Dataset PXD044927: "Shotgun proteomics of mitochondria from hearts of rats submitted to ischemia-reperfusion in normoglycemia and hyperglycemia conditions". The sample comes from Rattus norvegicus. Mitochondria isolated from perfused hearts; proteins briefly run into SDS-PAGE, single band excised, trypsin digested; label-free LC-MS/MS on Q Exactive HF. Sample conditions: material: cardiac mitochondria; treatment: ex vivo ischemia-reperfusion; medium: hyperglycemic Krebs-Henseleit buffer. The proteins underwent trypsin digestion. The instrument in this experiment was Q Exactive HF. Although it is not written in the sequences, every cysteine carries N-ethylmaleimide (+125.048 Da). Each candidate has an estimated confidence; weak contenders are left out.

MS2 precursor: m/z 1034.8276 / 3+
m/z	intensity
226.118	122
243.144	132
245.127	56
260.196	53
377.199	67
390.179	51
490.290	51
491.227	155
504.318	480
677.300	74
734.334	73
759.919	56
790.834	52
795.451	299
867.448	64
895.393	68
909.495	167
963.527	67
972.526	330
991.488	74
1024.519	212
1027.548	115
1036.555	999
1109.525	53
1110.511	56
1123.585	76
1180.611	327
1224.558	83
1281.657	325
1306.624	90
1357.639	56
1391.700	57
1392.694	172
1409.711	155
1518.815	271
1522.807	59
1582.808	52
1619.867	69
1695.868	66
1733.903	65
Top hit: NKM(+15.99)TPSGYTLDQCIQTGVDNPGHPFIK (99%)
Molecular formula: C135H208N36O44S2; Calculated mass: 3101.4587 Da; Precursor mass error: +0.7 ppm; Matched intensity: 55%; Cleavages seen: 16 of 26; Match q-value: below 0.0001; Residues whose order the peaks leave open: N1-K2, P5-Y8, T9-L10, Q12-C13, P21-H23, P24-F25, I26-K27
Peak labels:
504.318	y4+
1180.611	y11+
1281.657	y12+
795.451	y7+
1024.519	y9+
1392.694	y13-NH3+
909.495	y8+
1409.711	y13+
491.227	b4+
243.144	b2+
226.118	b2-NH3+
1306.624	y23++
1224.558	b11+
1123.585	y10+
895.393	b8+
1522.807	y14+
1391.700	y13-H2O+
245.127	int. PF
1109.525	b10+
260.196	y2+
790.834	b13++
390.179	b3+